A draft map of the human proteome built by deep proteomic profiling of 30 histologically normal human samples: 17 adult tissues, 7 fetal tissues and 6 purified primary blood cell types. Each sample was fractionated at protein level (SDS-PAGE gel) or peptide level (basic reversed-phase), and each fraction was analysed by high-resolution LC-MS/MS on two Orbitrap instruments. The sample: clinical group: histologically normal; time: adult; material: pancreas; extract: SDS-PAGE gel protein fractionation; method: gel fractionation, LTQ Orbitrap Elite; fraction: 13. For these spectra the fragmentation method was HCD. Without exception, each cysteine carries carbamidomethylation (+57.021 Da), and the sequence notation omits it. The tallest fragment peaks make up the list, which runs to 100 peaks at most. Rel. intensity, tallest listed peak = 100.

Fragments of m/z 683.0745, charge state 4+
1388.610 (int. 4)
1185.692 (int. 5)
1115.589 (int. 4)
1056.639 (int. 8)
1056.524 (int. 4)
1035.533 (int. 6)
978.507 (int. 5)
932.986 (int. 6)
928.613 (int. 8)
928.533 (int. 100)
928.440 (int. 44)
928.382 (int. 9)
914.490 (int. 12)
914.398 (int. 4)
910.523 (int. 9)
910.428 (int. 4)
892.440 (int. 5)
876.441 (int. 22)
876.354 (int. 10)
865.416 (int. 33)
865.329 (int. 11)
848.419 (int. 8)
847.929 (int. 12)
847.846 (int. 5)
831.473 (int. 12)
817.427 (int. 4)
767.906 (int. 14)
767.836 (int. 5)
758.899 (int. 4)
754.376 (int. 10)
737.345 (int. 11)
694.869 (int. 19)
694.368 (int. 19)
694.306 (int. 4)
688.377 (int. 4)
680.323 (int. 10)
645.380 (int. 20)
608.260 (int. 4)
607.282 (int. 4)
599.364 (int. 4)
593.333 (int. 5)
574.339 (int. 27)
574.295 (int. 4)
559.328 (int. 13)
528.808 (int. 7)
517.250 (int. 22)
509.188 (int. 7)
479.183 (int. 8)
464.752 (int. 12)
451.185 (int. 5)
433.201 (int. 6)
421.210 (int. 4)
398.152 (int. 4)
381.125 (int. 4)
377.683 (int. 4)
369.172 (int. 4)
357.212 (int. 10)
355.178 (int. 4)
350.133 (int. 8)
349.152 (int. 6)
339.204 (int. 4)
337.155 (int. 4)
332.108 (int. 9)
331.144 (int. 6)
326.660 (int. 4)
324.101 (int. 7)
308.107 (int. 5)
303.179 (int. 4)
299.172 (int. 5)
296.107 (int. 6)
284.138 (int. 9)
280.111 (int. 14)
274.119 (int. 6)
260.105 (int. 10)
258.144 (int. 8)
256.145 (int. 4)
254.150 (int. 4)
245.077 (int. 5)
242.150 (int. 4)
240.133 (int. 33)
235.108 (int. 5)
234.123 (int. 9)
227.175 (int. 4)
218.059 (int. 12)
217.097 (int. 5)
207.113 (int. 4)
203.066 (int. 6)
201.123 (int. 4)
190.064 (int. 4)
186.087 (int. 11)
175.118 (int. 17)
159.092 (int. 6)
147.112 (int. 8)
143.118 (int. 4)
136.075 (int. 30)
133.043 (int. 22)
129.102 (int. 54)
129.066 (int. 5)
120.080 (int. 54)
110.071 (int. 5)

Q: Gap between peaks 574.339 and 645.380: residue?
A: Here the gap is 71.041, a match for alanine (A) with its residue mass of 71.037.

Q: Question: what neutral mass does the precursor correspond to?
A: The neutral mass is 2728.269 Da, from (m/z − 1.00728) × 4.

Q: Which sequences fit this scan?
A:
1. KEVCYGQLGCFSDEKPWAGTLQR (99%)

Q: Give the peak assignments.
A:
- imm F, 120.080
- imm C(cam), 133.043
- imm Y, 136.075
- imm W, 159.092
- y1, 175.118
- b2-H2O, 240.133
- b2, 258.144
- internal GQL, 299.172
- y2, 303.179
- internal LGC, 331.144
- b3-H2O, 339.204
- internal YGQ, 349.152
- internal PWA, 355.178
- b3, 357.212
- b6²⁺, 369.172
- internal CYG, 381.125
- b7²⁺, 433.201
- y8²⁺, 464.752
- internal FSDE, 479.183
- internal CYGQ, 509.188
- b4, 517.250
- y9²⁺, 528.808
- y5, 574.339
- y10²⁺, 593.333
- y6, 645.380
- b5, 680.323
- y12²⁺, 694.368
- y12²⁺ iso1, 694.869
- b6, 737.345
- y13-H2O²⁺, 758.899
- y13²⁺, 767.906

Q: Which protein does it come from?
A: Pancreatic lipase-related protein 2 (PNLIPRP2, P54317), residues 18 to 40.

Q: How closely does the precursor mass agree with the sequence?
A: Referenced to the computed m/z of 683.0757, the error is -1.8 ppm.